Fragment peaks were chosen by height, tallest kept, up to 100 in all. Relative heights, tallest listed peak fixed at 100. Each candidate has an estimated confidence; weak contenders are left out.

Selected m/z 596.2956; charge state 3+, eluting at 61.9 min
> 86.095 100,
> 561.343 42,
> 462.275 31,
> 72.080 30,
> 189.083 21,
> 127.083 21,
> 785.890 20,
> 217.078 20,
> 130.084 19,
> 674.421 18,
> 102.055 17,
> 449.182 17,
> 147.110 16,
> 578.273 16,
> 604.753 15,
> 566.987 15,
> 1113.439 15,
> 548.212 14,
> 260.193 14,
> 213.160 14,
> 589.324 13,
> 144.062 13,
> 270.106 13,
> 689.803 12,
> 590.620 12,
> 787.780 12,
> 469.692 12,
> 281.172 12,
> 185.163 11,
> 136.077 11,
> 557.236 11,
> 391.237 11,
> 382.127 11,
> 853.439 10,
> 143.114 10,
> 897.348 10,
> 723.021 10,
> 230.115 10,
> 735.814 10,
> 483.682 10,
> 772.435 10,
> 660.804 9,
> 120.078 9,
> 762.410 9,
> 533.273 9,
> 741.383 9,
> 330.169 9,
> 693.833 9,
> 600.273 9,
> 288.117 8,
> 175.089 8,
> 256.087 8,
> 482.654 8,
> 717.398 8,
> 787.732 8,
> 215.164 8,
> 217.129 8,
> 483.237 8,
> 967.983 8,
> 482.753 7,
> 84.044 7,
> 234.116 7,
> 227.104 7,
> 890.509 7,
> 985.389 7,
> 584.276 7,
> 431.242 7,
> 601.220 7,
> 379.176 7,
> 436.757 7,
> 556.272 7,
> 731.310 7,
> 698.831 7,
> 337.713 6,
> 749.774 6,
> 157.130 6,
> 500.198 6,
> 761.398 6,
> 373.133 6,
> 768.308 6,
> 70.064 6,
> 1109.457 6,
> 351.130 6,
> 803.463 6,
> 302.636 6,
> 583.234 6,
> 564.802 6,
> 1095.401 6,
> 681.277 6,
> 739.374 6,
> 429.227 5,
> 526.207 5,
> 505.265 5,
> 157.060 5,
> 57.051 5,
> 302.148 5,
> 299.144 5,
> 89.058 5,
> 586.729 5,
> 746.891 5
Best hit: DTAIHEDDSEIVAMIK 90%
Mods: none
Monoisotopic mass: 1785.8455 Da
Precursor error: +10.9 ppm
Bonds covered: 10 of 15
Source protein: NifU-like protein 4 (L484_018328, W9QGE4)
Position in protein: 187-202
Order not fixed by the main ion series: D1-T2, H5-D8, I15-K16
Assignments: 72.080 = V immonium, 84.044 = E-18 immonium, 86.095 = L/I immonium, 102.055 = E immonium, 130.084 = y1-17, 185.163 = internal IV-28, 213.160 = internal IV, 217.078 = b2, 260.193 = y2, 270.106 = b3-18, 281.172 = y5(2+), 288.117 = b3, 337.713 = y6(2+), 391.237 = y3, 436.757 = y8-18(2+), 449.182 = b8(2+), 462.275 = y4, 548.212 = b10-18(2+), 561.343 = y5, 590.620 = prec-17(3+), 604.753 = b11-18(2+), 674.421 = y6, 689.803 = b13-18(2+), 693.833 = y12(2+), 741.383 = y13-18(2+), 785.890 = y14(2+), 803.463 = y7, 890.509 = y8, 897.348 = b8, 1095.401 = b10-18, 1113.439 = b10

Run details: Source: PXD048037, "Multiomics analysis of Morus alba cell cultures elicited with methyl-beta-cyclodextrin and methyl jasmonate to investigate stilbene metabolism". Origin (species): Morus alba. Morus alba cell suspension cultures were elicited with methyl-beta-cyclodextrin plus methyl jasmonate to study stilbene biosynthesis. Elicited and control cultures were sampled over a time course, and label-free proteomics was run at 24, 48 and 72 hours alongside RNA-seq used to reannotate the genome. The enzyme used for digestion was trypsin. Fragment spectra were generated by CID and measured on 6550 iFunnel Q-TOF LC/MS.